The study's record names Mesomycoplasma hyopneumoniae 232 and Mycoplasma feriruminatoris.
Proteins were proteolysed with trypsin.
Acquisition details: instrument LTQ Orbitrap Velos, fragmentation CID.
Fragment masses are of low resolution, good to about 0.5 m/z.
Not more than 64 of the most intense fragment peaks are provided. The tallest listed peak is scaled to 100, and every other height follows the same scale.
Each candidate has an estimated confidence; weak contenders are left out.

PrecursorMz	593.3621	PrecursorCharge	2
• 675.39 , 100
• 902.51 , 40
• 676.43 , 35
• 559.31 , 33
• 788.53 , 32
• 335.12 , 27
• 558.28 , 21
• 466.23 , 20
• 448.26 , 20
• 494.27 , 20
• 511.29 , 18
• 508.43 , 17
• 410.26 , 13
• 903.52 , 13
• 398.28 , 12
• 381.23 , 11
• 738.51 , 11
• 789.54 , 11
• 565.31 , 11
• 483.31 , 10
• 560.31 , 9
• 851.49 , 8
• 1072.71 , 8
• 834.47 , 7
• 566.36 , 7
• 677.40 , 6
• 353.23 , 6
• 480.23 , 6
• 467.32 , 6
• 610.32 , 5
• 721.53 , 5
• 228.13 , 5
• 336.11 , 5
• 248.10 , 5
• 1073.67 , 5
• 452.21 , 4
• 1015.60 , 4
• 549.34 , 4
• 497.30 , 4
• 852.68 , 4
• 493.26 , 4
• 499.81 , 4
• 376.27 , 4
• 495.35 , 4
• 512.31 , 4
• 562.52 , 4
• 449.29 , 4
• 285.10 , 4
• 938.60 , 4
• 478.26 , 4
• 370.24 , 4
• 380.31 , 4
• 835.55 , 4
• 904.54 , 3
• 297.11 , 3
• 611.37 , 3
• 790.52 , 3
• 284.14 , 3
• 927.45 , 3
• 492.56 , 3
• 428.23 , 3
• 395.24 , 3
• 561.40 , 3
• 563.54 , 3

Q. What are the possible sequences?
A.
* LGLNLVQISTK (confident)

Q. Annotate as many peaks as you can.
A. 248.10 -> y2 | 284.14 -> b3 | 335.12 -> y3 | 370.24 -> a4 | 380.31 -> b4-H2O | 381.23 -> b4-NH3 | 398.28 -> b4 | 448.26 -> y4 | 449.29 -> y4 iso1 | 483.31 -> a5 | 493.26 -> b5-H2O | 494.27 -> b5-NH3 | 495.35 -> b5-NH3 iso1 | 508.43 -> y9(2+) | 511.29 -> b5 | 512.31 -> b5 iso1 | 558.28 -> y5-H2O | 559.31 -> y5-NH3 | 560.31 -> y5-NH3 iso1 | 610.32 -> b6 | 675.39 -> y6 | 676.43 -> y6 iso1 | 738.51 -> b7 | 788.53 -> y7 | 789.54 -> y7 iso1 | 834.47 -> b8-NH3 | 835.55 -> b8-NH3 iso1 | 851.49 -> b8 | 852.68 -> b8 iso1 | 902.51 -> y8 | 903.52 -> y8 iso1 | 938.60 -> b9 | 1015.60 -> y9 | 1072.71 -> y10 | 1073.67 -> y10 iso1

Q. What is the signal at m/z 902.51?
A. The peak at m/z 902.51 is y8: the last 8 residues (NLVQISTK), charge 1+.

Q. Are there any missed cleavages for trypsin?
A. Count: 0.

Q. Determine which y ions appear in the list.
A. y2, y3, y4, y6, y7, y8, y9 and y10.

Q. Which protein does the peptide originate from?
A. Protein p102 (P102, Q601M0, Mesomycoplasma hyopneumoniae), residues 258 to 268 (not unique: other genes encoding it, 1).